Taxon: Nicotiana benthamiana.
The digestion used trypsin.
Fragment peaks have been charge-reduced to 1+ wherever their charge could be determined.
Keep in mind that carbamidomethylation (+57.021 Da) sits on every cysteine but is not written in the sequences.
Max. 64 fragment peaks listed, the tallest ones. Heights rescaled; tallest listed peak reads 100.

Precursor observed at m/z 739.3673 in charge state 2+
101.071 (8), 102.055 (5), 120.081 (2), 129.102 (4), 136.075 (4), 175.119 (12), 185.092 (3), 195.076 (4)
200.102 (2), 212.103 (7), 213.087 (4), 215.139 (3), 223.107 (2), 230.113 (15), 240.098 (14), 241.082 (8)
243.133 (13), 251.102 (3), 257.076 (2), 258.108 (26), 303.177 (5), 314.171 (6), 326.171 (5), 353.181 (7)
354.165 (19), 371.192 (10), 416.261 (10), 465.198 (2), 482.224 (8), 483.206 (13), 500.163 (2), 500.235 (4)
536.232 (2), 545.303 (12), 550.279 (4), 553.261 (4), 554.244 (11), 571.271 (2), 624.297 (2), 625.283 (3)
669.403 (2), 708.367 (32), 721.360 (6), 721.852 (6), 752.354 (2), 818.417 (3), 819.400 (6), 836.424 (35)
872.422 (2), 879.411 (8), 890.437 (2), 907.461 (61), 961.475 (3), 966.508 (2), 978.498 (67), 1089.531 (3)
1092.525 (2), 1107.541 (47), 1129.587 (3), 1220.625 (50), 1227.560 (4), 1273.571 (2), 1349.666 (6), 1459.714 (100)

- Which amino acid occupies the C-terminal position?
  It is arginine (R).

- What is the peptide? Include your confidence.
  QELEAAQYELQR - secure

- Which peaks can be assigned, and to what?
  y8 (978.498); y7 (907.461); y10 (1220.625); y9 (1107.541); y6 (836.424); y5 (708.367); b2 (258.108); b3-NH3 (354.165); a2 (230.113); b2-H2O (240.098); b4-NH3 (483.206); internal-EL (243.133); y4 (545.303); y1 (175.119); b5-NH3 (554.244); b3 (371.192); y3 (416.261); a1 (101.071); b4-H2O (482.224); b2-NH3 (241.082); b3-H2O (353.181); y11 (1349.666); y6-NH3 (819.400); internal-LEA (314.171); y2 (303.177); imm(E) (102.055); b5-H2O (553.261); imm(Y) (136.075); b4 (500.235); b6-NH3 (625.283); y9-H2O (1089.531); y6-H2O (818.417); y8-NH3 (961.475); internal-EL-CO (215.139); b7-H2O (752.354); y7-NH3 (890.437); b6-H2O (624.297); internal-AQ (200.102); b5 (571.271)

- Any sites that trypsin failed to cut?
  Count: 0.

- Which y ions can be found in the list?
  y1, y2, y3, y4, y5, y6, y7, y8, y9, y10 and y11.